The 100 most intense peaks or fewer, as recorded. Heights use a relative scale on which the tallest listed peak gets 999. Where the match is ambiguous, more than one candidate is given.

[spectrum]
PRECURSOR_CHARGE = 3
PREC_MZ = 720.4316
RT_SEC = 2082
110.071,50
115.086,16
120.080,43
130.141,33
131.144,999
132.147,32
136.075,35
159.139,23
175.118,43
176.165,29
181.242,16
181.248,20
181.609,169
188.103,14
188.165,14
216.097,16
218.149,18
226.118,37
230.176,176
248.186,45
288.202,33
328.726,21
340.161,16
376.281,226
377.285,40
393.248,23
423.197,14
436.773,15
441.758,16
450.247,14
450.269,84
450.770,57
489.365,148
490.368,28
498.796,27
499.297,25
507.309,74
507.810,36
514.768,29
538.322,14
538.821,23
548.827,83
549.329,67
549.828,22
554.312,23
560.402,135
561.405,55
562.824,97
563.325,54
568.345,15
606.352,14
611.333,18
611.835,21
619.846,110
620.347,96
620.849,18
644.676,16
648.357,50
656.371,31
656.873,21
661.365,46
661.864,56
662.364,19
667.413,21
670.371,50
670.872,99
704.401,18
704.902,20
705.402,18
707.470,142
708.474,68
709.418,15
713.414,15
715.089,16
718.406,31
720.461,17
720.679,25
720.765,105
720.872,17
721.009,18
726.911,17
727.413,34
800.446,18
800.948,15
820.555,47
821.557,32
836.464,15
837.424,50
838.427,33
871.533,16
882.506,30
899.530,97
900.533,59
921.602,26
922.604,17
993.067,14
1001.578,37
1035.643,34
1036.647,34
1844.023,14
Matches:
* (tmt)-RQAVTNPQNTLFAIK(tmt) | 99%
Formula: C91[13C]8H165N25[15N]2O26
Monoisotopic mass: 2158.2628 Da
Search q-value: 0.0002
Species: Escherichia coli
Neutral mass: 2158.273 Da
Order not shown by the fragments: R1-T5
Peak identities: 120.080 -> immonium F; 130.141 -> reporter; 131.144 -> reporter; 132.147 -> reporter 13C; 188.103 -> internal TN-CO; 216.097 -> internal TN; 226.118 -> internal PQ; 340.161 -> internal NPQ; 376.281 -> y1; 377.285 -> y1 13C; 393.248 -> b5++; 441.758 -> b6-NH3++; 450.269 -> b6++; 450.770 -> b6++ 13C; 489.365 -> y2; 490.368 -> y2 13C; 498.796 -> b7++; 499.297 -> b7++ 13C; 554.312 -> b8-NH3++; 560.402 -> y3; 561.405 -> y3 13C; 562.824 -> b8++; 563.325 -> b8++ 13C; 568.345 -> b3-NH3; 611.333 -> b9-NH3++; 611.835 -> b9-NH3++ 13C; 619.846 -> b9++; 620.347 -> b9++ 13C; 620.849 -> b9++ 13C2; 661.365 -> b10-H2O++; 661.864 -> b10-NH3++; 662.364 -> b10-NH3++ 13C; 667.413 -> b4-NH3; 670.371 -> b10++; 707.470 -> y4; 708.474 -> y4 13C; 718.406 -> b11-NH3++; 726.911 -> b11++; 800.446 -> b12++; 800.948 -> b12++ 13C; 820.555 -> y5; 821.557 -> y5 13C; 871.533 -> a6; 882.506 -> b6-NH3; 899.530 -> b6; 900.533 -> b6 13C; 921.602 -> y6; 922.604 -> y6 13C; 1035.643 -> y7; 1036.647 -> y7 13C

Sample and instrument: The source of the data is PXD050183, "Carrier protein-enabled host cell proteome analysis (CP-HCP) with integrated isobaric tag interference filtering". The sample was sourced from Escherichia coli. Protease for the digest: trypsin. Recorded with HCD fragmentation (instrument: Orbitrap Fusion).